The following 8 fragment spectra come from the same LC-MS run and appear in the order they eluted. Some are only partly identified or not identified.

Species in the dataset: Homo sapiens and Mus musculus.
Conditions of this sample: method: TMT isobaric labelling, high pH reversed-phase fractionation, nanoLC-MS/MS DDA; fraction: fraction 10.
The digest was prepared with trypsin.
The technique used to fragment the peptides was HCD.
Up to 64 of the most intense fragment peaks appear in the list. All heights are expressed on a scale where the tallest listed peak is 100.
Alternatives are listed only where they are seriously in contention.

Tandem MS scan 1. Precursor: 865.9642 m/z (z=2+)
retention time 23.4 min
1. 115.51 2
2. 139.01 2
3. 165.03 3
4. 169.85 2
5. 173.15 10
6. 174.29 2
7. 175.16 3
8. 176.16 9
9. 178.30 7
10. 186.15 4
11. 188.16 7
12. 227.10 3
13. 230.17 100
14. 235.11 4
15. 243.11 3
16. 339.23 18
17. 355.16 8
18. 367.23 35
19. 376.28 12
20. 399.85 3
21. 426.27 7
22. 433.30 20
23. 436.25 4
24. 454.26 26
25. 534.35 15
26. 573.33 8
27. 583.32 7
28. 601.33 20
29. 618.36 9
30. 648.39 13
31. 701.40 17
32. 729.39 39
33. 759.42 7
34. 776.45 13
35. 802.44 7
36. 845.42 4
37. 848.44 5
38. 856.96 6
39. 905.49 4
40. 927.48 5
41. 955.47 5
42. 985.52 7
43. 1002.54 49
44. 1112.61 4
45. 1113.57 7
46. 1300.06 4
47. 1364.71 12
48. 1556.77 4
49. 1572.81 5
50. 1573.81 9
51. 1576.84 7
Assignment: [TMT6plex]-HSFQPEQNTGK[TMT6plex] (99%)
Molecular formula: C70[13C]8H121N19[15N]2O23
From protein: WD repeat-containing protein 18 (Wdr18, Q4VBE8)
Peaks accounted for: [(227.10, "internal PE"), (230.17, "intact tag"), (235.11, "internal SF"), (243.11, "internal QN"), (339.23, "a1"), (355.16, "internal QPE"), (367.23, "b1"), (376.28, "y1"), (426.27, "a2"), (433.30, "y2"), (436.25, "b2-H2O"), (454.26, "b2"), (534.35, "y3"), (573.33, "a3"), (583.32, "b3-H2O"), (601.33, "b3"), (648.39, "y4"), (701.40, "a4"), (729.39, "b4"), (759.42, "y5-NH3"), (776.45, "y5"), (856.96, "precursor-H2O^2"), (905.49, "y6"), (985.52, "y7-NH3"), (1002.54, "y7"), (1364.71, "y10")]

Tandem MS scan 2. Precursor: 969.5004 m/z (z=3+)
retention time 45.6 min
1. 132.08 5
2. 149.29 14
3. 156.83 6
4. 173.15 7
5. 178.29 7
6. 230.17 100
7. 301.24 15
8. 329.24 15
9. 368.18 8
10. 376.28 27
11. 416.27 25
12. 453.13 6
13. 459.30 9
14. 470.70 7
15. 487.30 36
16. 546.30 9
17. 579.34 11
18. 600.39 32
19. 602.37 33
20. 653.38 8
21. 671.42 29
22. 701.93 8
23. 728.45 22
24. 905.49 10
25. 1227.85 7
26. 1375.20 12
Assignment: [TMT6plex]-VSALAGPSSDDENEEESK[TMT6plex]PEK[TMT6plex] as its M+1 isotope (90%)
Molecular formula: C114[13C]12H204N27[15N]3O47
From protein: E3 ubiquitin-protein ligase HECTD1 (Hectd1, Q69ZR2)
Peaks accounted for: [(230.17, "intact tag"), (301.24, "a1"), (329.24, "b1"), (376.28, "y1"), (416.27, "b2"), (487.30, "b3"), (600.39, "b4"), (602.37, "y3"), (671.42, "b5"), (728.45, "b6")]

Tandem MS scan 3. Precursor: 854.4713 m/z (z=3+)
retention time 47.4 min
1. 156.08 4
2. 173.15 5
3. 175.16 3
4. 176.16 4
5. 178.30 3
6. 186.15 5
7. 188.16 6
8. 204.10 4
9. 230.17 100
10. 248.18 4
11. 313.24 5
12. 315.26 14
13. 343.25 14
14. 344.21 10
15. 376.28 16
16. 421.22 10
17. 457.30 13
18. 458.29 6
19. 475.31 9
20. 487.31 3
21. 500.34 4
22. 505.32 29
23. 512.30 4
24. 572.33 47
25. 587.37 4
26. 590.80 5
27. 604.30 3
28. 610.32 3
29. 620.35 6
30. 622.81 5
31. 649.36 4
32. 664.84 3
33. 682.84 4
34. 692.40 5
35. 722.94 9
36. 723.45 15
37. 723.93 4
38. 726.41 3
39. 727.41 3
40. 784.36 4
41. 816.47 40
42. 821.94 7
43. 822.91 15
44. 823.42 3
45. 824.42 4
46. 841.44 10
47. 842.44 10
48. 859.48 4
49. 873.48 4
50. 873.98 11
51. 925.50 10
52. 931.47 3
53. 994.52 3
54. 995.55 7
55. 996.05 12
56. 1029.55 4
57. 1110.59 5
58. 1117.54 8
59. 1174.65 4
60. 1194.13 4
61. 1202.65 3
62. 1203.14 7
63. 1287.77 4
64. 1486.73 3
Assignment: [TMT6plex]-INN[Deamidated]GSSQADGTLK[TMT6plex]PVDEK[TMT6plex] (98%)
Molecular formula: C101[13C]12H188N25[15N]3O38
Peaks accounted for: [(230.17, "intact tag"), (315.26, "a1"), (343.25, "b1"), (376.28, "y1"), (457.30, "b2"), (487.31, "y2-H2O"), (505.32, "y2"), (572.33, "b3"), (587.37, "y6^2"), (620.35, "y3"), (722.94, "y9^2"), (723.45, "y9^2 isotope"), (816.47, "y5"), (873.48, "b13^2"), (931.47, "b7"), (995.55, "y15^2"), (996.05, "y15^2 isotope"), (1117.54, "b9")]

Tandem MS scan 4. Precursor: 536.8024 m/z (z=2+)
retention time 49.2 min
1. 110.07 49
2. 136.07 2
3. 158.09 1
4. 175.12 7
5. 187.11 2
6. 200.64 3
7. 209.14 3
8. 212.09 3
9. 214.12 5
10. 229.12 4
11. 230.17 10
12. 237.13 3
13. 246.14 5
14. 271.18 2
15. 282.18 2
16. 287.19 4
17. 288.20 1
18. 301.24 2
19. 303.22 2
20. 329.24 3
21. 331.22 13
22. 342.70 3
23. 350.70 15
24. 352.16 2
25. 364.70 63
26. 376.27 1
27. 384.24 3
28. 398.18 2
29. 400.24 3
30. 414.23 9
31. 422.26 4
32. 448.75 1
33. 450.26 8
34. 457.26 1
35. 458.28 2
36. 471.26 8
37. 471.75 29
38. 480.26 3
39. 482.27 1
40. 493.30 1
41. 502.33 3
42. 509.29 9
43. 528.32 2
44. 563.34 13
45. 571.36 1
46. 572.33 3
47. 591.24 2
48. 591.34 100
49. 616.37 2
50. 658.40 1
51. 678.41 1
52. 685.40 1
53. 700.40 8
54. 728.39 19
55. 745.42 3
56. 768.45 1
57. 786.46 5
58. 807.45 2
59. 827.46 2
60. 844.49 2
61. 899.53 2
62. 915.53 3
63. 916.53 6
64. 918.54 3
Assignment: [TMT6plex]-TPYHVNL (75%)
Peaks accounted for: [(110.07, "imm. H"), (136.07, "imm. Y"), (209.14, "internal HV-CO"), (214.12, "internal VN"), (229.12, "y2-NH3"), (230.17, "intact tag"), (237.13, "internal HV"), (246.14, "y2"), (303.22, "a1"), (331.22, "b1"), (364.70, "b4^2"), (398.18, "internal PYH"), (414.23, "b5^2"), (471.26, "b6^2"), (482.27, "y4"), (563.34, "a3"), (591.34, "b3"), (700.40, "a4"), (728.39, "b4"), (827.46, "b5")]

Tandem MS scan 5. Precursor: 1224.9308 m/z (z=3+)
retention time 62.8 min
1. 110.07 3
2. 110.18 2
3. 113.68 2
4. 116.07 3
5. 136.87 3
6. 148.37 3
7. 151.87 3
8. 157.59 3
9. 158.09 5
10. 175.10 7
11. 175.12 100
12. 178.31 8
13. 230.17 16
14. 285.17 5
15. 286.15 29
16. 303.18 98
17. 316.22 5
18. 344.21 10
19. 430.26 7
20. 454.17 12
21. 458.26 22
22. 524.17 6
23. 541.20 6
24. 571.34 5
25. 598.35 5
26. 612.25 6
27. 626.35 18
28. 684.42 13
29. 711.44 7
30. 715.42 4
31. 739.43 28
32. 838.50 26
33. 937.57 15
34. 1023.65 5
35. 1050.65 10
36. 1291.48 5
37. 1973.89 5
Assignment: [TMT6plex]-NNPAIVVIGNNGQINYDHQNDGATQALASC[Trioxidation]QR (40%)
Peaks accounted for: [(110.07, "imm. H"), (158.09, "y1-NH3"), (175.12, "y1"), (230.17, "intact tag"), (285.17, "y2-H2O"), (286.15, "y2-NH3"), (303.18, "y2"), (316.22, "a1"), (344.21, "b1"), (430.26, "a2"), (454.17, "y3"), (458.26, "b2"), (524.17, "y4-NH3"), (541.20, "y4"), (598.35, "a4"), (626.35, "b4"), (711.44, "a5"), (739.43, "b5"), (838.50, "b6"), (937.57, "b7"), (1050.65, "b8")]

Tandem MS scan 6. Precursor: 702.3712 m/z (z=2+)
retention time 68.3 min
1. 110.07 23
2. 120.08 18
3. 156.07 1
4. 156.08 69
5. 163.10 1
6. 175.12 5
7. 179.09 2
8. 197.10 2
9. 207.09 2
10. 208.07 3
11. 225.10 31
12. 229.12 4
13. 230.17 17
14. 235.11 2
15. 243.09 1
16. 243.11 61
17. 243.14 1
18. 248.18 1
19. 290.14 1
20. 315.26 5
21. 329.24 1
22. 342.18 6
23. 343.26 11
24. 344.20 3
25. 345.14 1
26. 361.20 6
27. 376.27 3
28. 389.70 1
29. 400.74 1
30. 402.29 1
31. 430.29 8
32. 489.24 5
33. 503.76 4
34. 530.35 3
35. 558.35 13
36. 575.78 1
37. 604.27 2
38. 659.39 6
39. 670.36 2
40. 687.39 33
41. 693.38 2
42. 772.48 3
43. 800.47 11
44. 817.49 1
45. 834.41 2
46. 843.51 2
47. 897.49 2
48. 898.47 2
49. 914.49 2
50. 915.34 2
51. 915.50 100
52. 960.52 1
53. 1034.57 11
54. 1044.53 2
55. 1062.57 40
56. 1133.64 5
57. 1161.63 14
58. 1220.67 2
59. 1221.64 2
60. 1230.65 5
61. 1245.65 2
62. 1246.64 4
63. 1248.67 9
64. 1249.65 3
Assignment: [TMT6plex]-LSQELDFVSH (99%)
Molecular formula: C60[13C]4H99N14[15N]O20
From protein: Nucleobindin-1 (Nucb1, Q02819)
Peaks accounted for: [(110.07, "imm. H"), (120.08, "imm. F"), (156.08, "y1"), (225.10, "y2-H2O"), (229.12, "internal LD"), (230.17, "intact tag"), (243.11, "y2"), (315.26, "a1"), (342.18, "y3"), (343.26, "b1"), (345.14, "internal SQE"), (402.29, "a2"), (430.29, "b2"), (489.24, "y4"), (530.35, "a3"), (558.35, "b3"), (604.27, "y5"), (659.39, "a4"), (670.36, "b4-NH3"), (687.39, "b4"), (772.48, "a5"), (800.47, "b5"), (897.49, "b6-H2O"), (898.47, "b6-NH3"), (915.50, "b6"), (1034.57, "a7"), (1062.57, "b7"), (1133.64, "a8"), (1161.63, "b8"), (1220.67, "a9"), (1230.65, "b9-H2O"), (1248.67, "b9")]

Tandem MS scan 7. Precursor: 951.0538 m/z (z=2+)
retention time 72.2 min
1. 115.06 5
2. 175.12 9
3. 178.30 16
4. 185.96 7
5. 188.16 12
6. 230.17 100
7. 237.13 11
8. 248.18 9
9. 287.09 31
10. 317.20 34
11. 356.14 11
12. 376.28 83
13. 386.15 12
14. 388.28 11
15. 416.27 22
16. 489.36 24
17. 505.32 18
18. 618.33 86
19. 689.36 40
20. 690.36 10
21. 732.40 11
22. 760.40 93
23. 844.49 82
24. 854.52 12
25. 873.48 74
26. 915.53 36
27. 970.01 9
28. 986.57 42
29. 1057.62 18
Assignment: [TMT6plex]-SVSDAALLAPEEIK[TMT6plex] (99%)
Molecular formula: C79[13C]8H147N17[15N]2O27
Peaks accounted for: [(230.17, "intact tag"), (317.20, "b1"), (356.14, "internal PEE"), (376.28, "y1"), (388.28, "a2"), (416.27, "b2"), (489.36, "y2"), (618.33, "b4"), (689.36, "b5"), (732.40, "a6"), (760.40, "b6"), (844.49, "y5"), (873.48, "b7"), (915.53, "y6"), (986.57, "b8")]

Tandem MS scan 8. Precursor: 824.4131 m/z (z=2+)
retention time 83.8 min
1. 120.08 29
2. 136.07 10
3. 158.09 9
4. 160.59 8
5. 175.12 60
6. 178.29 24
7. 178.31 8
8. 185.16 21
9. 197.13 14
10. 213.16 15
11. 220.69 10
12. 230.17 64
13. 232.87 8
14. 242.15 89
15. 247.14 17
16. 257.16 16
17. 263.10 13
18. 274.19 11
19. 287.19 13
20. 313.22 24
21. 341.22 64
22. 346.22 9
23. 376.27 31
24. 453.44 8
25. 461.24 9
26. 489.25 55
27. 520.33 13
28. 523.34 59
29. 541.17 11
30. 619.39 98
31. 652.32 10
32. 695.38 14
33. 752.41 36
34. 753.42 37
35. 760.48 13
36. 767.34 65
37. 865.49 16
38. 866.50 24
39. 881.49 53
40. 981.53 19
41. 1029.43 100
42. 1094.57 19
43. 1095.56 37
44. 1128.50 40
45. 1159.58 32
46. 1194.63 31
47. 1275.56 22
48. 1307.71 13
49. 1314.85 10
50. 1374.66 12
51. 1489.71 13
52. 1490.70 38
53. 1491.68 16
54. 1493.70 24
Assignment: [TMT6plex]-GSDYDFDVFVVR (99%)
Molecular formula: C73[13C]4H111N16[15N]O23
From protein: NADH dehydrogenase [ubiquinone] flavoprotein 1, mitochondrial (Ndufv1, Q91YT0)
Peaks accounted for: [(120.08, "imm. F"), (136.07, "imm. Y"), (158.09, "y1-NH3"), (175.12, "y1"), (230.17, "intact tag"), (247.14, "internal VF"), (257.16, "y2-NH3"), (263.10, "internal DF"), (274.19, "y2"), (287.19, "b1"), (461.24, "internal DVFV"), (489.25, "b3"), (520.33, "y4"), (619.39, "y5"), (652.32, "b4"), (767.34, "b5"), (881.49, "y7"), (1029.43, "b7"), (1128.50, "b8"), (1159.58, "y9"), (1275.56, "b9"), (1374.66, "b10")]